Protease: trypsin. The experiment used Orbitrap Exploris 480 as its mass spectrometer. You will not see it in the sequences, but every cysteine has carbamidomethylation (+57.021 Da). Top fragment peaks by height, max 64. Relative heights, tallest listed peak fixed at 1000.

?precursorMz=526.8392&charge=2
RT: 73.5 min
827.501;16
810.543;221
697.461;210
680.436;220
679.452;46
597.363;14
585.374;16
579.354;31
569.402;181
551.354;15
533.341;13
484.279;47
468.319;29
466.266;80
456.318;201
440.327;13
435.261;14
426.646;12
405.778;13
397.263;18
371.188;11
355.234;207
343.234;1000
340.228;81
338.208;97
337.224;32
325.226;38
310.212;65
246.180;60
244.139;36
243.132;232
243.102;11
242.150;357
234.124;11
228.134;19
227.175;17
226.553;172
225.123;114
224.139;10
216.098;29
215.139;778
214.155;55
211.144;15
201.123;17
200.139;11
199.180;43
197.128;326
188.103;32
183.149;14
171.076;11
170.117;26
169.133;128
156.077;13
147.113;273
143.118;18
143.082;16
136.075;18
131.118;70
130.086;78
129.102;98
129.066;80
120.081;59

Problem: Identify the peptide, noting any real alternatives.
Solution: EIIQIIPVK (high)

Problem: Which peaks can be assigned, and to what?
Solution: 343.23 y3, 215.14 a2, 242.15 internal IQ, 197.13 internal PV, 147.11 y1, 243.13 b2, 810.54 y7, 680.44 y6-17, 697.46 y6, 355.23 internal IIQ, 456.32 y4, 569.40 y5, 169.13 internal PV-28, 225.12 b2-18, 129.10 y1-18, 338.21 b3-18, 466.27 b4-18, 130.09 y1-17, 310.21 internal IPV, 246.18 y2, 214.16 internal IQ-28, 484.28 b4, 199.18 internal II-28, 325.23 y3-18, 579.35 b5-18, 468.32 internal IIQI, 397.26 y7-17^2, 227.18 internal II, 211.14 internal IP, 183.15 internal IP-28, 597.36 b5, 405.78 y7^2

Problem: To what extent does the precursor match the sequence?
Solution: From the calculated m/z, 526.8393, an error of -0.3 ppm follows.